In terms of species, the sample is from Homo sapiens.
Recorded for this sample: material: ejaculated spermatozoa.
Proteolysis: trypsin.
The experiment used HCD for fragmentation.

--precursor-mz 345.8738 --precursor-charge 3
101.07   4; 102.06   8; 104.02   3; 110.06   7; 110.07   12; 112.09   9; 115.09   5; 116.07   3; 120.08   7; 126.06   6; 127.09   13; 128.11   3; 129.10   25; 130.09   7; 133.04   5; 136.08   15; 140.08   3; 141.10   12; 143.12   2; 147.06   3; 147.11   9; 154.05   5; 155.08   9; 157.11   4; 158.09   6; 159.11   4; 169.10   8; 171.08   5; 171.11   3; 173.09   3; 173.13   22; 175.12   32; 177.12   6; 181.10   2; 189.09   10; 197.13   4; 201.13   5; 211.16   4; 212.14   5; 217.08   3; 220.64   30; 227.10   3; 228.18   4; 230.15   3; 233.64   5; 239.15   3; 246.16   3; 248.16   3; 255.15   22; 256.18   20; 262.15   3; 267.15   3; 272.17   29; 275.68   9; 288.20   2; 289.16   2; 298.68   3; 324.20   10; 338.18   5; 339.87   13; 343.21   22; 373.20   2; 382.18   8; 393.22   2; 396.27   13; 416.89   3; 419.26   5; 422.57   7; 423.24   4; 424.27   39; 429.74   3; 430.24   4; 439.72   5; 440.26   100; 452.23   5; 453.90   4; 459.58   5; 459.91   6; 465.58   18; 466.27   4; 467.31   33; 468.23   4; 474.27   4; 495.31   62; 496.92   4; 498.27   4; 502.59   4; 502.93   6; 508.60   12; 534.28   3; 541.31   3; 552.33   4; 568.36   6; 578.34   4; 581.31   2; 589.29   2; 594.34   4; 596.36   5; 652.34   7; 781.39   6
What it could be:
- RVPAATPAPR, 99%
Theoretical neutral mass: 1034.5985 Da
Error: +1.0 ppm
Intensity explained: 57%
Source protein: CMT1A duplicated region transcript 15 protein (CDRT15, Q96T59)
Position in protein: 150-159
Precursor neutral mass: 1034.600 Da
Residues whose order the peaks leave open: R1-V2
Assignments: 440.26 y4; 495.31 b5; 424.27 b4; 467.31 a5; 175.12 y1; 220.64 y4^2; 272.17 y2; 343.21 y3; 255.15 y2-NH3; 256.18 b2; 396.27 a4; 339.87 p-H2O^3; 141.10 PA-CO internal; 155.08 AT-H2O internal; 112.09 immonium R-NH3; 169.10 PA internal; 158.09 y1-NH3; 177.12 b3^2; 568.36 a6; 596.36 b6; 228.18 a2; 578.34 b6-H2O; 423.24 y4-NH3; 197.13 VP internal; 594.34 y6-H2O; 157.11 y1-H2O; 541.31 y5; 239.15 b2-NH3; 248.16 b5^2; 298.68 b6^2; 262.15 y5-H2O^2; 173.09 AT internal